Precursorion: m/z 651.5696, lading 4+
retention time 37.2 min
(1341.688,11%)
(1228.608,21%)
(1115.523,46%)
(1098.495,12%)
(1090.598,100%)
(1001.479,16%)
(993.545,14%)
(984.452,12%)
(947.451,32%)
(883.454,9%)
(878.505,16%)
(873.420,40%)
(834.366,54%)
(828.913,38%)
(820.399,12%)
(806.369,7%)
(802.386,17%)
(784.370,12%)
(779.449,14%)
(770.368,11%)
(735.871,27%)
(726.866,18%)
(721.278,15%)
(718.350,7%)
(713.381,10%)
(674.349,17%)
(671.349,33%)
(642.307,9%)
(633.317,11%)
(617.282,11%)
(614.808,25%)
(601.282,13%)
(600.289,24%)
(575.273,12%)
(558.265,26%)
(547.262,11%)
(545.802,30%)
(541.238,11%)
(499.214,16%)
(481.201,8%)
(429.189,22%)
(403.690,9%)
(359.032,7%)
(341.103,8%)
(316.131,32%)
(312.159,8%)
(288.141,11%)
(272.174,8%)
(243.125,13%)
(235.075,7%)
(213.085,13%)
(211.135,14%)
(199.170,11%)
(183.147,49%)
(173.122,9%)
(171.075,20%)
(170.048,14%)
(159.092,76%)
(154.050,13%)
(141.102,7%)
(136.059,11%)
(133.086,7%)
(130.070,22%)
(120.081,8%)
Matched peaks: 802.386 y6 | 873.420 y7 | 1001.479 y8 | 1115.523 y9 | 558.265 y9^2 | 1228.608 y10 | 614.808 y10^2 | 1341.688 y11 | 671.349 y11^2 | 735.871 y12^2 | 828.913 y13^2 | 235.075 b2 | 721.278 b7 | 834.366 b8 | 947.451 b9 | 784.370 y6-H2O | 984.452 y8-NH3 | 1098.495 y9-NH3 | 726.866 y12-H2O^2 | 820.399 y13-NH3^2 | 171.075 b2-CH4SO | 770.368 b8-CH4SO | 883.454 b9-CH4SO | 806.369 a8 | 316.131 int WE | 120.081 Imm-F | 159.092 Imm-W
Putative peptide: SM[Oxidation]GGKEDLIWELLNQAQEH[Carbamidomethyl]FGK
Reliability: 45%
Next best: SM[Oxidation]GGKEDLIWELLNQAQEHFGK[Carbamidomethyl] [15%]; SM[Oxidation]GGKEDLIWELLNQAQE[Carbamidomethyl]HFGK [10%]; anything else [30%]
The fragments leave the site open.

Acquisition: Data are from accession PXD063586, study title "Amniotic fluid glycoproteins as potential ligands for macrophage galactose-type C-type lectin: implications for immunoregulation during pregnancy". The sample originates from Homo sapiens. Lectin (MGL, WFL, VVL) pull-down from amniotic fluid; TCEP reduction, MMTS alkylation, trypsin digestion; Evosep One with PepSep C18 column (44 or 88 min gradient); Orbitrap Exploris 480, positive mode, DDA top 40, HCD. Sample details: material: amniotic fluid. For digestion, trypsin was used. MS used: Orbitrap Exploris 480.